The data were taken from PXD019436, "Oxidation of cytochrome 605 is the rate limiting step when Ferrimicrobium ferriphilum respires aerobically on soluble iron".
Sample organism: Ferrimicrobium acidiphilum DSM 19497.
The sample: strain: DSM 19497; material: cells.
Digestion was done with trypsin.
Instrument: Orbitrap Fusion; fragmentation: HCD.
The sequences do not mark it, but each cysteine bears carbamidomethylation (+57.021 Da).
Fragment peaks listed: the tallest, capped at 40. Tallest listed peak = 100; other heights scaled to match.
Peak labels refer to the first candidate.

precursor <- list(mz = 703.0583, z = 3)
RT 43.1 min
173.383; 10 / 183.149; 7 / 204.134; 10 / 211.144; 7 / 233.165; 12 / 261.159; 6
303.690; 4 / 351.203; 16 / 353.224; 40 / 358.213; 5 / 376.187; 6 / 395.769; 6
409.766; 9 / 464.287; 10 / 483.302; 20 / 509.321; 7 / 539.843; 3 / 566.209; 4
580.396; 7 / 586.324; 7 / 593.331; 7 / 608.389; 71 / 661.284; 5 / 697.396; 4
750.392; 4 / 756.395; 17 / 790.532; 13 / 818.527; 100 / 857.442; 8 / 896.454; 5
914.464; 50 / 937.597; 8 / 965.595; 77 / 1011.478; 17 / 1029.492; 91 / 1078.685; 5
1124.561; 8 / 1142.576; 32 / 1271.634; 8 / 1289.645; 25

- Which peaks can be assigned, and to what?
  y2 at 204.134, y3 at 351.203, y4 at 464.287, y5 at 593.331, y6 at 756.395, y7 at 857.442, y8 at 914.464, y9 at 1029.492, y10 at 1142.576, y11 at 1289.645, y13++ at 750.392, b5 at 509.321, b6 at 608.389, b7++ at 353.224, b8 at 818.527, b8++ at 409.766, b9 at 965.595, b9++ at 483.302, b10 at 1078.685, b10++ at 539.843, y8-H2O at 896.454, y9-H2O at 1011.478, y10-H2O at 1124.561, y11-H2O at 1271.634, a6 at 580.396, a8 at 790.532, a9 at 937.597, int(PI-CO) at 183.149, int(PI) at 211.144, int(IF-CO) at 233.165, int(IF) at 261.159, int(PIF) at 358.213, int(FID) at 376.187, int(PIFID) at 586.324

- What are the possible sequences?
  VGRPVVPIFIDGTYEIFGK
Estimated probability: 0.99

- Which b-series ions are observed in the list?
  b5, b6, b7, b8, b9 and b10.

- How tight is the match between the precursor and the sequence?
  That is an error of +0.8 ppm, since the calculated m/z is 703.0577.

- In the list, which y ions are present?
  y2, y3, y4, y5, y6, y7, y8, y9, y10, y11 and y13.